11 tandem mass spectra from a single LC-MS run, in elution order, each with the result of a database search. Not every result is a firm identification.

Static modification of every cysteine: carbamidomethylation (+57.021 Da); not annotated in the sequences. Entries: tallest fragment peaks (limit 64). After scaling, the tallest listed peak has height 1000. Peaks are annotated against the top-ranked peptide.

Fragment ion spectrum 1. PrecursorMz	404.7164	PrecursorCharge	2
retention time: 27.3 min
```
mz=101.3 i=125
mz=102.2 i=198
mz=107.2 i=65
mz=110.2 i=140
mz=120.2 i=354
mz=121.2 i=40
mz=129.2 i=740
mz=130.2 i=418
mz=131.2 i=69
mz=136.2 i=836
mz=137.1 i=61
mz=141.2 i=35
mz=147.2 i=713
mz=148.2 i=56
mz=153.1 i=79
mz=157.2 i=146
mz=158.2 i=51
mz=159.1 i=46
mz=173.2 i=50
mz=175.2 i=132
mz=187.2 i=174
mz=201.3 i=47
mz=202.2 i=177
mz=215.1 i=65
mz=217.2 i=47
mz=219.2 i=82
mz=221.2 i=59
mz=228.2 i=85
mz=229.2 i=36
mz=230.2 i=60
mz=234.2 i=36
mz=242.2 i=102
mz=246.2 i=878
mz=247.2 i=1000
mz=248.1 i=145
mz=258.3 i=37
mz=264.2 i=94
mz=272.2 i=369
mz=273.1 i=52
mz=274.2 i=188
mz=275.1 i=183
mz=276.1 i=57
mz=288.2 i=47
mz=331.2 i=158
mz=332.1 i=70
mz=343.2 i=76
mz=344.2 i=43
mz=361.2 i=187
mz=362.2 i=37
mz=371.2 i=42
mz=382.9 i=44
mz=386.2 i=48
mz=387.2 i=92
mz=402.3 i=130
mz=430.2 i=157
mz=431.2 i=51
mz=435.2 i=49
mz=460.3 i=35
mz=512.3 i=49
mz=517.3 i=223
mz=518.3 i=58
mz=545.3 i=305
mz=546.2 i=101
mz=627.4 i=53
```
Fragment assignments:
147.2,y1
246.2,y2
361.2,y3
460.3,y4
517.3,y5
129.2,y1-H2O
228.2,y2-H2O
343.2,y3-H2O
274.2,b2-H2O
331.2,b3-H2O
430.2,b4-H2O
545.3,b5-H2O
101.3,a1
264.2,a2
136.2,imm. Y
362.2,y3 13C
518.3,y5 13C
Hits: {"QYGVDVK": "fairly confident, 95%"}

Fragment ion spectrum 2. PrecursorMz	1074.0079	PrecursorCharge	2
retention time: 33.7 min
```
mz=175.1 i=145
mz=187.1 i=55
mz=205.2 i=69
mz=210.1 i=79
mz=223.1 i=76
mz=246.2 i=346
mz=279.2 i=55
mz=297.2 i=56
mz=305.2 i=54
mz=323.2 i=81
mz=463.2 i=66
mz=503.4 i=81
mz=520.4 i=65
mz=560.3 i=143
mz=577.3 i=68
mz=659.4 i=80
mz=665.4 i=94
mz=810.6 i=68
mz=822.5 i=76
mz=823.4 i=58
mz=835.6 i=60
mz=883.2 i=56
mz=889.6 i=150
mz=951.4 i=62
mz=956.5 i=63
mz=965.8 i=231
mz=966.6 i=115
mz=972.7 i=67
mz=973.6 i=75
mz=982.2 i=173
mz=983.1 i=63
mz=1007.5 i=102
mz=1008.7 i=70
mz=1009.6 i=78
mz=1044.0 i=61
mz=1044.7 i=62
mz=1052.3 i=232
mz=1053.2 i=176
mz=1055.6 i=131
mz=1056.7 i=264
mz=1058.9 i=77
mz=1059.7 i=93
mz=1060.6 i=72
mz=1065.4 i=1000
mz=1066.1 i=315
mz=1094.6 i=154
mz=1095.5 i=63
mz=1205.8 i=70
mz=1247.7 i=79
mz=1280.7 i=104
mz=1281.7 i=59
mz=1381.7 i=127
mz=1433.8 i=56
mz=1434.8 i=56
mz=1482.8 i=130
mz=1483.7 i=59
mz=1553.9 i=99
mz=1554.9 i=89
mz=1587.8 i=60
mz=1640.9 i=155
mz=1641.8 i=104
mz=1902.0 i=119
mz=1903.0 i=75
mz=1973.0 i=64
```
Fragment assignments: no ion series assigned
Hits: no confident match

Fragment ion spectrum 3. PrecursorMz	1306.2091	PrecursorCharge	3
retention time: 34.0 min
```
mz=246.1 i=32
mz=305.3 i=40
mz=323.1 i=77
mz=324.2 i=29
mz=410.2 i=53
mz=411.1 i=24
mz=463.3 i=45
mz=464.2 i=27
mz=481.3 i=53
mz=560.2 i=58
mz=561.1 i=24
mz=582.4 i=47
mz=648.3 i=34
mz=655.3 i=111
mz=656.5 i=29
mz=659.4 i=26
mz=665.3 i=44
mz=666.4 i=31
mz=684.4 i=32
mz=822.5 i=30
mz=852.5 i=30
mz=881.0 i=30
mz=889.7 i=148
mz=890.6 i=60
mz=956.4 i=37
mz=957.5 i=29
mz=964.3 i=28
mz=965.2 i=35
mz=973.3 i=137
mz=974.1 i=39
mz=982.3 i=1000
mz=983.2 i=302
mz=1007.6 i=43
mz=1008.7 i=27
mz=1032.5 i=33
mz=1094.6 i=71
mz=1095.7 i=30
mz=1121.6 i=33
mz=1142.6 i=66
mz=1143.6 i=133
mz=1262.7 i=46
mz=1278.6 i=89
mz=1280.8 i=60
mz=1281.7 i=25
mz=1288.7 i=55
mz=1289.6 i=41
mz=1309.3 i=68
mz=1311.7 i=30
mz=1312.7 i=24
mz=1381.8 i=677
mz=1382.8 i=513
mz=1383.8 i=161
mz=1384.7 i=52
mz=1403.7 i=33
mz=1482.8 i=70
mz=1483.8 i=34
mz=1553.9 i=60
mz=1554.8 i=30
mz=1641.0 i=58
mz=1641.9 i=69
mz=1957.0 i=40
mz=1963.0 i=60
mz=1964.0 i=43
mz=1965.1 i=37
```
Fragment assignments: no ion series assigned
Hits: none found

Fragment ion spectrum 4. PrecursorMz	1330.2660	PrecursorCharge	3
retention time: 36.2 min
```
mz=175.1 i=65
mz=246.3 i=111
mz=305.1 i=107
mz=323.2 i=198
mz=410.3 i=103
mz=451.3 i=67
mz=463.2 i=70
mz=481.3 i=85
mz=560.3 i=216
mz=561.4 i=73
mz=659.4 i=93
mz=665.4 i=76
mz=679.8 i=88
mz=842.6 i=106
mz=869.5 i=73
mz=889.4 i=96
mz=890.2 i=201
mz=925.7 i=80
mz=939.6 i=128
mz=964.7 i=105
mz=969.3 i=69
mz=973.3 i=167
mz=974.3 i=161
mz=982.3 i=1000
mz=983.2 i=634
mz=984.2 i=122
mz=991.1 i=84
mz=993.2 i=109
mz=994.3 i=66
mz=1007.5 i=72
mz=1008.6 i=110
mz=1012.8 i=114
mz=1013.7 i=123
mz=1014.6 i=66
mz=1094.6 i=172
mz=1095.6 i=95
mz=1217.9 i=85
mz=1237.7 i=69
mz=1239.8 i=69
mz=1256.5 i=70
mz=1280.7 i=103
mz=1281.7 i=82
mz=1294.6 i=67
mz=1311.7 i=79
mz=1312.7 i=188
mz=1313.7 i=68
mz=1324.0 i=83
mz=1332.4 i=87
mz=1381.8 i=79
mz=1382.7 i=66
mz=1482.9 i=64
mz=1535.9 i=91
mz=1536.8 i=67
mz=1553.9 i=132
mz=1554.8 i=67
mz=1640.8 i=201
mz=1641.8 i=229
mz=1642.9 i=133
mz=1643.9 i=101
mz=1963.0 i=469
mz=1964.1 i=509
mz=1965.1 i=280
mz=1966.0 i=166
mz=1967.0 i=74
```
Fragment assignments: no ion series assigned
Hits: no reliable match

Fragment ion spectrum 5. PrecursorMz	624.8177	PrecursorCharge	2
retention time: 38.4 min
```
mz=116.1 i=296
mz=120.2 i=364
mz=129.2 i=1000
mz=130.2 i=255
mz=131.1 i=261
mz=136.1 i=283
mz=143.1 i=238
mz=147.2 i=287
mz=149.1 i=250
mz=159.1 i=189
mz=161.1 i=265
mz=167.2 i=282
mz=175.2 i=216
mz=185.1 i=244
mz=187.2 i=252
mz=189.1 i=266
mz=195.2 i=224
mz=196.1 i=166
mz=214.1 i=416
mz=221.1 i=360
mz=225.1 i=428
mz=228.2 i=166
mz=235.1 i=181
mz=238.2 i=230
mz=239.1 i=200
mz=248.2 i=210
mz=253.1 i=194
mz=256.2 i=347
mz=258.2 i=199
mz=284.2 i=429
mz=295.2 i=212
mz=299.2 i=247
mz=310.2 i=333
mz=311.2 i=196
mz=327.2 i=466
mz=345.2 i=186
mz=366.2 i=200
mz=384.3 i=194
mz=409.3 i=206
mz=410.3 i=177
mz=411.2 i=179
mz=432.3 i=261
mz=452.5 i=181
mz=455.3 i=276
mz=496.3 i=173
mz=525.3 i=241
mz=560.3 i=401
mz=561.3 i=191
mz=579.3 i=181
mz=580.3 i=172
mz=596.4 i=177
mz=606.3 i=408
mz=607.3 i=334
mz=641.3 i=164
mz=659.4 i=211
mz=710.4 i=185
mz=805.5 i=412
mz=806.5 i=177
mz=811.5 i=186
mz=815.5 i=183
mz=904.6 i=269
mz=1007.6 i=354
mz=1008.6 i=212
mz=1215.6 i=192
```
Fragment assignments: no ion series assigned
Hits: unidentified

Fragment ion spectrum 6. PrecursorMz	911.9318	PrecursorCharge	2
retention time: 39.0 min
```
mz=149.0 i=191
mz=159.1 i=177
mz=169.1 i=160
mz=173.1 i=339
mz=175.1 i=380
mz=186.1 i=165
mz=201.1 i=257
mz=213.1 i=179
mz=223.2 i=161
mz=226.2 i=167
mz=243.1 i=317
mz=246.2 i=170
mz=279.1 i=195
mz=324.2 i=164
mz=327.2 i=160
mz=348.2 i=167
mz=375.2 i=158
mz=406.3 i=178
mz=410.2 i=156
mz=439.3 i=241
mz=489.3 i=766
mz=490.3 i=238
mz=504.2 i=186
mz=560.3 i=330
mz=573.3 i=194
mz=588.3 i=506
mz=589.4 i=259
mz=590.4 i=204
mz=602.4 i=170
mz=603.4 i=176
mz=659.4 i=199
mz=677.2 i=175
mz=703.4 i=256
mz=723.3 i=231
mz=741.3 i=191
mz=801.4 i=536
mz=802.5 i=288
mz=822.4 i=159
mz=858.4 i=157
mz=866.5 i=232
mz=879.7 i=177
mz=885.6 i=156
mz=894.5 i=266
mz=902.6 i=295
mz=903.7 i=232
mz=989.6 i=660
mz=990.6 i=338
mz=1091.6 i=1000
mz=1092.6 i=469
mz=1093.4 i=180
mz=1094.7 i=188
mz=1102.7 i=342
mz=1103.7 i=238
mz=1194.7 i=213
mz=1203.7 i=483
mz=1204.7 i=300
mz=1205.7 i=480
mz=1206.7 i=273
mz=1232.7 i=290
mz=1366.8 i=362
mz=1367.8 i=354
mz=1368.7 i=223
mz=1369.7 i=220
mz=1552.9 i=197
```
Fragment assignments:
175.1,y1
489.3,y4
588.3,y5
703.4,y6
866.5,y7
1091.6,y9
1205.7,y10
603.4,y10(2+)
213.1,b2
327.2,b3
375.2,y3-NH3
1102.7,b9-H2O
490.3,y4 13C
589.4,y5 13C
1092.6,y9 13C
1103.7,b9-H2O 13C
1206.7,y10 13C
Hits: {"LVNQYNPQYDVPCGR": "confident, 99%"}

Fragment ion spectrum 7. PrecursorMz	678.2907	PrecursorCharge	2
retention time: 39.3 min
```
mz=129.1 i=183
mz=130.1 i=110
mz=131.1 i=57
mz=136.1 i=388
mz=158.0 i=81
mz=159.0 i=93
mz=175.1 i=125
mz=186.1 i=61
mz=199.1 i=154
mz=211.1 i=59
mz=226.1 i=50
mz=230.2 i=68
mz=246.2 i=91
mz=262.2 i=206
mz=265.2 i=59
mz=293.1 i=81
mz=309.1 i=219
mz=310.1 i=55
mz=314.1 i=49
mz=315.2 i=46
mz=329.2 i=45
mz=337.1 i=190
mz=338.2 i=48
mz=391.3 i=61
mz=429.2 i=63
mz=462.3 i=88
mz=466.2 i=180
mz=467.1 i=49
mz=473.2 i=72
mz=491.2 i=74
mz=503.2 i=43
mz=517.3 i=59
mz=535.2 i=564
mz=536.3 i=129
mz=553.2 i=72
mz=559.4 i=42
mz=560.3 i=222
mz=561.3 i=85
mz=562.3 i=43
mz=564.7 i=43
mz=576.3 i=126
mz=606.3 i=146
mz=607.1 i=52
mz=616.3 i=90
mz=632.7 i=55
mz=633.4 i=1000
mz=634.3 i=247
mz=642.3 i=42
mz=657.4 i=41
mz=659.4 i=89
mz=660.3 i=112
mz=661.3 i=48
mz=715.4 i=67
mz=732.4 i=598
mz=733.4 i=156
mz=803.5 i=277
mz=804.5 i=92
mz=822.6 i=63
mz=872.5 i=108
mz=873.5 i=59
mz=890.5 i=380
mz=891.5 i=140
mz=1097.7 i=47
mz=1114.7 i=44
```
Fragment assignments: no ion series assigned
Hits: none found

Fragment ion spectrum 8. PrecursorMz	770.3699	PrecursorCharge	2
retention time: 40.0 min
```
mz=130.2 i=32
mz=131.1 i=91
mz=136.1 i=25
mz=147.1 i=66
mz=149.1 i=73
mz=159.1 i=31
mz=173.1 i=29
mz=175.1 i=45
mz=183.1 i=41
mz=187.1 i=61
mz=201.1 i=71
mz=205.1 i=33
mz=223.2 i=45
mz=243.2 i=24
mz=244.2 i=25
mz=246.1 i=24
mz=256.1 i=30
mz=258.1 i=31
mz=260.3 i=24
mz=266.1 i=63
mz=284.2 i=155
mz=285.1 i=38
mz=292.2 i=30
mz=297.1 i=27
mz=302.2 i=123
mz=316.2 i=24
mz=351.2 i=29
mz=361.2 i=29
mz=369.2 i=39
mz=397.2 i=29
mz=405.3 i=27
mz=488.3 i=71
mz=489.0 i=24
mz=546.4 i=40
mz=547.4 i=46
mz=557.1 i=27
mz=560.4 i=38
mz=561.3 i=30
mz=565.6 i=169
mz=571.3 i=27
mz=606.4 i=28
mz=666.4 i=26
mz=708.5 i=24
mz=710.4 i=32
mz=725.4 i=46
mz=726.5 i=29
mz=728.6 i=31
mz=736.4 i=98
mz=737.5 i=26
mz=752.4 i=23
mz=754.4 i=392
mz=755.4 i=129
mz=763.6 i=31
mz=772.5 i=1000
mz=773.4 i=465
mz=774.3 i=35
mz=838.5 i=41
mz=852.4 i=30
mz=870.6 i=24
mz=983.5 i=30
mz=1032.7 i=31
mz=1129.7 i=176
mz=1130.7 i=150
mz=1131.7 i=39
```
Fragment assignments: no ion series assigned
Hits: unassigned

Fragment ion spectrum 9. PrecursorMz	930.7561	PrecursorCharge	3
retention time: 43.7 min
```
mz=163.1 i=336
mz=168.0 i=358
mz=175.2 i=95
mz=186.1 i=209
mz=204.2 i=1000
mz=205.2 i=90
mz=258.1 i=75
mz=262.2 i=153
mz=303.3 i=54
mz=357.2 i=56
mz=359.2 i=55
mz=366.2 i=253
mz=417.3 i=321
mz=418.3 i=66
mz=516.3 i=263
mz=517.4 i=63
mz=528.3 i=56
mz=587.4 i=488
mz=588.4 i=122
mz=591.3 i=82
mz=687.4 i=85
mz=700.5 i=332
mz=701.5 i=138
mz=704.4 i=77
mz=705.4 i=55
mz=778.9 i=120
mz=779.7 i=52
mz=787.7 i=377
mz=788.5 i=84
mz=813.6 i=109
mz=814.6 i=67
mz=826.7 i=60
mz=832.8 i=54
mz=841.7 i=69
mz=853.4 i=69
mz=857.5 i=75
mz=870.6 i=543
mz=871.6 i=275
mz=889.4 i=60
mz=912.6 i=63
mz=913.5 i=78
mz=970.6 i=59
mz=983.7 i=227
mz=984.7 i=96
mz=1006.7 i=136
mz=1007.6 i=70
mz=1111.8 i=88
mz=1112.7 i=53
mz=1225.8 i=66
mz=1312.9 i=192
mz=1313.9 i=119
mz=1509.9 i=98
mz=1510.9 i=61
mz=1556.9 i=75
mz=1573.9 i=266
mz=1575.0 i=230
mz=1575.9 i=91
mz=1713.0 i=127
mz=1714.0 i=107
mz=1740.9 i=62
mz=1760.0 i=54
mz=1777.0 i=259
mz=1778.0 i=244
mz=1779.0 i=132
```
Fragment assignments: no ion series assigned
Hits: no reliable match

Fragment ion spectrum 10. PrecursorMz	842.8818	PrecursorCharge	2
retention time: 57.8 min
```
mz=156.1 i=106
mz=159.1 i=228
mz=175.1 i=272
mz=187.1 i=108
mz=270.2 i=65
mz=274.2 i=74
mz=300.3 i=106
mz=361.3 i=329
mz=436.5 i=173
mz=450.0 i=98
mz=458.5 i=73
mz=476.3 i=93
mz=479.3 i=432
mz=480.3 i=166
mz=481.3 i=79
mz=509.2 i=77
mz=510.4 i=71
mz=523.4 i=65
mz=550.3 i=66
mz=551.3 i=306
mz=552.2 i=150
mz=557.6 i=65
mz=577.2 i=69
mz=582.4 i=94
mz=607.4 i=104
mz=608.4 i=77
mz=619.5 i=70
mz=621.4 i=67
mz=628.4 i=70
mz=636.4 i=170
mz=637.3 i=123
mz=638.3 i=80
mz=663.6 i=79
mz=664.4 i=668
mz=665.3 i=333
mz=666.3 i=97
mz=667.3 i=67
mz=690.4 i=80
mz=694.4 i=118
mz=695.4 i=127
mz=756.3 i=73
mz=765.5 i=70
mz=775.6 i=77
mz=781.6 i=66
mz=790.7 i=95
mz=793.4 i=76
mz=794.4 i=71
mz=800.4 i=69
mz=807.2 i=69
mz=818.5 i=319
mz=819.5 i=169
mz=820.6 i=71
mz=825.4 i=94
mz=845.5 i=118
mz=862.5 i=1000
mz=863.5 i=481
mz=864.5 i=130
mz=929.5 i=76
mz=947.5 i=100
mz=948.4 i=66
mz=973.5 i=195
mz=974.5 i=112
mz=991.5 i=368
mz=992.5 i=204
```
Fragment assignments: no ion series assigned
Hits: none found

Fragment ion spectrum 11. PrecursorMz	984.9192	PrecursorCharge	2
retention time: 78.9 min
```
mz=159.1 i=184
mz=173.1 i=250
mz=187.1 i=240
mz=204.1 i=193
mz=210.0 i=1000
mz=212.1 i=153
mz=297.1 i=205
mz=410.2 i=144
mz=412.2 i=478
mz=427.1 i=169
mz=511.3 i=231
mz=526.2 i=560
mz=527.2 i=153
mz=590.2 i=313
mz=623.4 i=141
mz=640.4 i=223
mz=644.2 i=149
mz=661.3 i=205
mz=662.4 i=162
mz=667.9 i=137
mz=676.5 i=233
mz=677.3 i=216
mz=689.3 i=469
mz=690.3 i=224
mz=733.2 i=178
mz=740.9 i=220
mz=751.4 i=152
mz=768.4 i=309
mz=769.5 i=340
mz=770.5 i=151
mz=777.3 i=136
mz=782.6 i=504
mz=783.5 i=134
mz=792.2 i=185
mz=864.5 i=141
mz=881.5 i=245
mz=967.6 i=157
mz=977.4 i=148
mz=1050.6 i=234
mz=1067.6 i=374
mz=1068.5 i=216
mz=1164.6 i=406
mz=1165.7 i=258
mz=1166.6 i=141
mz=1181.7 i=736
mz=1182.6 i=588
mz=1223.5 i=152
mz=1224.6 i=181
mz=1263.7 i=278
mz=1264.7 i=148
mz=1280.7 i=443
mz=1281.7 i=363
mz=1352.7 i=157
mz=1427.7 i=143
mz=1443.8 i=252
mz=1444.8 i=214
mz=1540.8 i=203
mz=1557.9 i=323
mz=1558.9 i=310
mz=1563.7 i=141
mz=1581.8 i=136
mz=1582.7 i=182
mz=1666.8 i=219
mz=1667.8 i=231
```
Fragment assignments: no ion series assigned
Hits: no peptide assigned

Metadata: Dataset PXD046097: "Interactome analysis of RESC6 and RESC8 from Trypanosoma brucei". The sample under study is from Trypanosoma brucei. Proteins were subjected to digestion with trypsin. Spectra from Orbitrap Fusion Lumos, fragmentation method HCD. Fragment masses are of low resolution, good to about 0.5 m/z.